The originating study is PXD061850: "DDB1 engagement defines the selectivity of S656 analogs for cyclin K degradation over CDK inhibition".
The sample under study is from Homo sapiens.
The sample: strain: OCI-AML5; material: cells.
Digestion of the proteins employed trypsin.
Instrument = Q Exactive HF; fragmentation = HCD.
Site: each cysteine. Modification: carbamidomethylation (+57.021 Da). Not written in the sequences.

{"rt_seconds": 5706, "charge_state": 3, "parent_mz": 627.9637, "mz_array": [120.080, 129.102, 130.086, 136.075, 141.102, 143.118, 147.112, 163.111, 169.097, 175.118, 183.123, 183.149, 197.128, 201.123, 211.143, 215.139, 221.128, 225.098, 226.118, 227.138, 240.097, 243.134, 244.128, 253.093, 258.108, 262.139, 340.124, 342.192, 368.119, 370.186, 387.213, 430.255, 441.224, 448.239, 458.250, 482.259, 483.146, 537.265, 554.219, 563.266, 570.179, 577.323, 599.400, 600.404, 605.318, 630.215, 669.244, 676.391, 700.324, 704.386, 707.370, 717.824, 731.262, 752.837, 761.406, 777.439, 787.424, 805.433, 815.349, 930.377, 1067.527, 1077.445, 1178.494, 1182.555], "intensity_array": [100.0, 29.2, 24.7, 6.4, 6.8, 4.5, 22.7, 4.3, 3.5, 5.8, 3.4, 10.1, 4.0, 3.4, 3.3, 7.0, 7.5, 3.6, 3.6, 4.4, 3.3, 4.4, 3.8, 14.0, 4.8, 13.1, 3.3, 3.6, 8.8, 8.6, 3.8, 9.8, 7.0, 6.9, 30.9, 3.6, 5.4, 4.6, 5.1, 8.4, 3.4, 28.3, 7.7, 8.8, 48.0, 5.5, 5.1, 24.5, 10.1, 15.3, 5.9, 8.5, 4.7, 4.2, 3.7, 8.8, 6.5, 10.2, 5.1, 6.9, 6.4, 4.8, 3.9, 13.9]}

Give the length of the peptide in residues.
16 residues in total.

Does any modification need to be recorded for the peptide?
Yes (an acetaldehyde adduct on the N-terminus).

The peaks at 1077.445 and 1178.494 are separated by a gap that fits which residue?
For a gap of 101.049, the match is threonine (T), with residue mass 101.048.

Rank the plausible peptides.
[+26.0157]-RGFAFVTFDDHDSVDK (confidence 90%)

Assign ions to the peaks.
immonium F	120.080
y1-H2O	129.102
y1-NH3	130.086
y1	147.112
b1	183.123
VT internal	201.123
DH-CO internal	225.098
y2-H2O	244.128
DH internal	253.093
y2	262.139
HDS internal	340.124
DDH internal	368.119
b3-NH3	370.186
b3	387.213
a4	430.255
b4-NH3	441.224
y4	448.239
b4	458.250
DDHD internal	483.146
y5	563.266
a5	577.323
b5	605.318
a6	676.391
y6	700.324
b6	704.386
b12(2+)	717.824
a7	777.439
b7-H2O	787.424
b7	805.433
y7	815.349
y8	930.377
b9	1067.527
y9	1077.445
y10	1178.494
b10	1182.555

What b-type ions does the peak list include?
b1, b3, b4, b5, b6, b7, b9, b10 and b12.

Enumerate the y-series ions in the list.
y1, y2, y4, y5, y6, y7, y8, y9 and y10.

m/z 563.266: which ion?
The peak at m/z 563.266 is assigned to y5, which represents the last 5 residues (DSVDK), charge 1+.